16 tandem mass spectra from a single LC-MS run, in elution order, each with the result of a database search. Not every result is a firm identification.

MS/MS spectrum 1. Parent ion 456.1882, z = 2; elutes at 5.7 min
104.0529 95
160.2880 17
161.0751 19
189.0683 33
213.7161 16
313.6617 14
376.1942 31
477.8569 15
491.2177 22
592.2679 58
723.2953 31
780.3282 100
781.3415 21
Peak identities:
ion	m/z
y7	780.3282
imm. M	104.0529
y5	592.2679
b2	189.0683
y3	376.1942
y6	723.2953
y4	491.2177
a2	161.0751
Best candidate: MGMTDSNR
Conf.: 99%

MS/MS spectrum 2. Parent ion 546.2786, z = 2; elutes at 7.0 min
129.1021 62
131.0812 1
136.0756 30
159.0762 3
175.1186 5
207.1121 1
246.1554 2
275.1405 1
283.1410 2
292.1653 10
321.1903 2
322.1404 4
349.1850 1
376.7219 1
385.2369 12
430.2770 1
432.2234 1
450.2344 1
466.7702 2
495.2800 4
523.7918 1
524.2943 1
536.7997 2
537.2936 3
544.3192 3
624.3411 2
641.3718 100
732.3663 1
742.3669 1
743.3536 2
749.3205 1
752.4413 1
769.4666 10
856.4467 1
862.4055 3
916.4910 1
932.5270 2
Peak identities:
ion	m/z
y1	175.1186
y7	862.4055
y6	749.3205
Best candidate: TKLNEMAER
Conf.: 85%
Lower-ranked matches: other (confidence 15%)

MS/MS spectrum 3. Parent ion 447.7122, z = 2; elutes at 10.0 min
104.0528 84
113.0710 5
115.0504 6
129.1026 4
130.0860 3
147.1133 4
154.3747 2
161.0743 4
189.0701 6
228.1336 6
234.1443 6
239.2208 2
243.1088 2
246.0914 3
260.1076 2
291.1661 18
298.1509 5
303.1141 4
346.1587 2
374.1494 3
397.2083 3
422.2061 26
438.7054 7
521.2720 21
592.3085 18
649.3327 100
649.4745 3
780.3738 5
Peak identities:
ion	m/z
y7	649.3327
imm. M	104.0528
y4	422.2061
y5	521.2720
y3	291.1661
y6	592.3085
precursor-H2O 2+	438.7054
GAV internal	228.1336
y2	234.1443
b2	115.0504
GM internal	189.0701
y8	780.3738
GM-CO internal	161.0743
y1-H2O	129.1026
y1	147.1133
b4	303.1141
b5	374.1494
b3	246.0914
y1-NH3	130.0860
MGA internal	260.1076
Best candidate: GGMGAVMGSK
Conf.: 99%

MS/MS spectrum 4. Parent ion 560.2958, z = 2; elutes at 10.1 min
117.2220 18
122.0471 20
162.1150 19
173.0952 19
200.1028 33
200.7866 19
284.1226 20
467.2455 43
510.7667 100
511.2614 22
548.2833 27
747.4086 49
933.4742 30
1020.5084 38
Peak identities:
ion	m/z
y9 2+	510.7667
y6	747.4086
y8 2+	467.2455
y9	1020.5084
y8	933.4742
y4	548.2833
b3-H2O	284.1226
Best candidate: VSDAAKEMLR
Conf.: 90%

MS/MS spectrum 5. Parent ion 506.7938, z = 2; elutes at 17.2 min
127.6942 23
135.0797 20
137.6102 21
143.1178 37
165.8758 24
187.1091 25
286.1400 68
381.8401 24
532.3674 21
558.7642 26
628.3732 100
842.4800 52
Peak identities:
ion	m/z
y5	628.3732
b3	286.1400
y7	842.4800
a2	143.1178
Best candidate: GIDVPKLDR
Conf.: 90%

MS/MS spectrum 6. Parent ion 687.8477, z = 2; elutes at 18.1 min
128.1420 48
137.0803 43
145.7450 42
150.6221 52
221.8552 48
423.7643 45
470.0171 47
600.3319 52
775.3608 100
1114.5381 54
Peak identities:
ion	m/z
b7	775.3608
b10	1114.5381
y6	600.3319
Best candidate: GRIMGMEPIEGGK
Conf.: 60%
Lower-ranked matches: other (confidence 40%)

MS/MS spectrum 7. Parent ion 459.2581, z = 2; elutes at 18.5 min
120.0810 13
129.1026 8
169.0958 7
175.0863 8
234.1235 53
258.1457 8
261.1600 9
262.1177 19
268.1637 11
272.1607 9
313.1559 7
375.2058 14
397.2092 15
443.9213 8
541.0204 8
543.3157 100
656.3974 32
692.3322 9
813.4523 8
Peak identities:
ion	m/z
y5	543.3157
a2	234.1235
y6	656.3974
b2	262.1177
PAVE internal	397.2092
b3	375.2058
imm. F	120.0810
PAV internal	268.1637
y5 2+	272.1607
FI internal	261.1600
y2-H2O	258.1457
y1-H2O	129.1026
PA internal	169.0958
Best candidate: NFIPAVEK
Conf.: 90%

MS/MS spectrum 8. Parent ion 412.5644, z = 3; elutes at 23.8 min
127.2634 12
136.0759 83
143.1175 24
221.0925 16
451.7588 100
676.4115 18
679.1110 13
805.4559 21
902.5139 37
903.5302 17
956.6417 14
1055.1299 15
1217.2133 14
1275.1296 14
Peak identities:
ion	m/z
y7 2+	451.7588
imm. Y	136.0759
y7	902.5139
y6	805.4559
y5	676.4115
b2	221.0925
Best candidate: YGIPEYRLPK
Conf.: 90%

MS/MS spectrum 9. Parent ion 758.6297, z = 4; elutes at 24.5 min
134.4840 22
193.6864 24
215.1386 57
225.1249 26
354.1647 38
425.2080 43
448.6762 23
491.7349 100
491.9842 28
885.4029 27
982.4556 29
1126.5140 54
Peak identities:
ion	m/z
y9 2+	491.7349
a2	215.1386
y11	1126.5140
b4-H2O	425.2080
b3-H2O	354.1647
y9	982.4556
y8	885.4029
b2-H2O	225.1249
Best candidate: ELEAVTTDGHKVELVGNIGSPNDTDGVHK
Conf.: 60%
Lower-ranked matches: other (confidence 40%)

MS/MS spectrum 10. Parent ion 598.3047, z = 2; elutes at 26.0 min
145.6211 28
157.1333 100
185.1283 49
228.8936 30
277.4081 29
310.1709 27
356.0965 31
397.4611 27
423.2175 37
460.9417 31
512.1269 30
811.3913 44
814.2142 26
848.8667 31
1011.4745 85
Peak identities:
ion	m/z
a2	157.1333
y9	1011.4745
b2	185.1283
y7	811.3913
y3	423.2175
Best candidate: ALAEMTGVFEK
Conf.: 90%

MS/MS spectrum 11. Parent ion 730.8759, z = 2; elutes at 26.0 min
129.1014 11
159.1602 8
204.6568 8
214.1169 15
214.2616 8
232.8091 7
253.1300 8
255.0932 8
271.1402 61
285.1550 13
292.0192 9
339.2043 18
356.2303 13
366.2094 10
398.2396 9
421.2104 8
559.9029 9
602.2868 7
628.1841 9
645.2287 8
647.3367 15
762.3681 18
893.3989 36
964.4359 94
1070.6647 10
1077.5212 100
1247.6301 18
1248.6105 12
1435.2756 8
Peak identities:
ion	m/z
y9	1077.5212
y8	964.4359
b3	271.1402
y7	893.3989
y6	762.3681
y11	1247.6301
y5	647.3367
b2	214.1169
NGI internal	285.1550
b4-H2O	366.2094
NGII internal	398.2396
b3-H2O	253.1300
Best candidate: VNGIIAMDEETIR
Conf.: 99%

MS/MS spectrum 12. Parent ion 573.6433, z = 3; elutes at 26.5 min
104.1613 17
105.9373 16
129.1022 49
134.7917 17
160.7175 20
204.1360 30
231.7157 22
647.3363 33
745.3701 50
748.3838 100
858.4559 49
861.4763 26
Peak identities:
ion	m/z
y7	748.3838
b6	745.3701
b7	858.4559
y1-H2O	129.1022
y6	647.3363
y2	204.1360
y8	861.4763
Best candidate: IAKDWMLITAEKDGK
Conf.: 90%

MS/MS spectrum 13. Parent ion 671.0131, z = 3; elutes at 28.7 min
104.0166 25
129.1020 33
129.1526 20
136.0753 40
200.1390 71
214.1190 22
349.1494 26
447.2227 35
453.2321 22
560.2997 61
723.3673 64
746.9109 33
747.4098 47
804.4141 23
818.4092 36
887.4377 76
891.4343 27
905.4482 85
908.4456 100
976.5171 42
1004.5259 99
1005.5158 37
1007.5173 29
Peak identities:
ion	m/z
y8	908.4456
b9	1004.5259
b8	905.4482
b8-H2O	887.4377
y6	723.3673
y5	560.2997
a9	976.5171
imm. Y	136.0753
b7	818.4092
y4	447.2227
y1-H2O	129.1020
y9	1007.5173
y8-NH3	891.4343
NAY internal	349.1494
b8 2+	453.2321
NV internal	214.1190
Best candidate: VRNVYADSVVNAYINGEK
Conf.: 90%

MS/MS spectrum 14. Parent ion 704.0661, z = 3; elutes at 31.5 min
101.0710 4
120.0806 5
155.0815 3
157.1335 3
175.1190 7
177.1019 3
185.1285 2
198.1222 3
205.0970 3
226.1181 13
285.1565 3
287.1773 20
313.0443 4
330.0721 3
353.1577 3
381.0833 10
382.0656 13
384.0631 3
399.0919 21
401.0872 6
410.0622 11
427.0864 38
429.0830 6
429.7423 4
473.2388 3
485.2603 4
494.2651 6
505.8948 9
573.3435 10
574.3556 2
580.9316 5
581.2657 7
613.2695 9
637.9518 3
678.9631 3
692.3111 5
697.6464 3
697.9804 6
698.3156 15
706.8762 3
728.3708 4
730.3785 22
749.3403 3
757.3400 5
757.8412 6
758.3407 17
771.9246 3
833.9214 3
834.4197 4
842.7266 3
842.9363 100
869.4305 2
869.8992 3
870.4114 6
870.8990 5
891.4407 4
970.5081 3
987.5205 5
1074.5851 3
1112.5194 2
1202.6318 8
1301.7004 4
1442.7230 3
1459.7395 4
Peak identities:
ion	m/z
y11	1202.6318
y1	175.1190
y12	1301.7004
imm. Q	101.0710
y14 2+	771.9246
a2	157.1335
y9	1074.5851
y13-NH3 2+	706.8762
b2	185.1285
Best candidate: LAGGVAVIQVGAATEVELKER
Conf.: 90%

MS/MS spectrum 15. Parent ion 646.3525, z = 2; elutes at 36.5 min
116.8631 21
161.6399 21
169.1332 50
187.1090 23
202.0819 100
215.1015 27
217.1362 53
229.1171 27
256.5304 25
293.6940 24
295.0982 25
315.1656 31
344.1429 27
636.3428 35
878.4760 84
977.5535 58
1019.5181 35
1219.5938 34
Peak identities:
ion	m/z
b2	202.0819
y7	878.4760
y8	977.5535
y5	636.3428
b3	315.1656
VE internal	229.1171
Best candidate: SNIVEISNLFR
Conf.: 90%

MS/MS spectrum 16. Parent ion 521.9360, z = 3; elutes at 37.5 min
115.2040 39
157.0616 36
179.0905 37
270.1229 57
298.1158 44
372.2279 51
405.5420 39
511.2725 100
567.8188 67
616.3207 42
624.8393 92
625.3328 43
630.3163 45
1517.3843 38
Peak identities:
ion	m/z
y8 2+	511.2725
y10 2+	624.8393
y9 2+	567.8188
y6 2+	372.2279
b2-H2O	298.1158
y10-NH3 2+	616.3207
Best candidate: EWNLYDLADRIR
Conf.: 90%

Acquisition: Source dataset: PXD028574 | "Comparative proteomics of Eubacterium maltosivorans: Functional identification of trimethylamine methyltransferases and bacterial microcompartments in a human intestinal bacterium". Species of origin: Eubacterium maltosivorans. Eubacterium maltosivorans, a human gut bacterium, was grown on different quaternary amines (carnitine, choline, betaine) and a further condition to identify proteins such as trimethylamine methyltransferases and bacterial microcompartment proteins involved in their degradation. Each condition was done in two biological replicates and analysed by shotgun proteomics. Cell pellets were sonicated, reduced (DTT), denatured (urea), alkylated (acrylamide), cleaned up by PAC on speedbeads, trypsin-digested overnight; peptides analysed by nanoLC-MS/MS on an Orbitrap Exploris 480. Experimental condition: material: cells; medium: basal medium with 2.5 g/L peptone and 2.5 g/L yeast extract; treatment: betaine; dose: 20 mM; time: late exponential phase. The digesting enzyme was trypsin. MS instrument: Orbitrap Exploris 480 | fragmentation: HCD.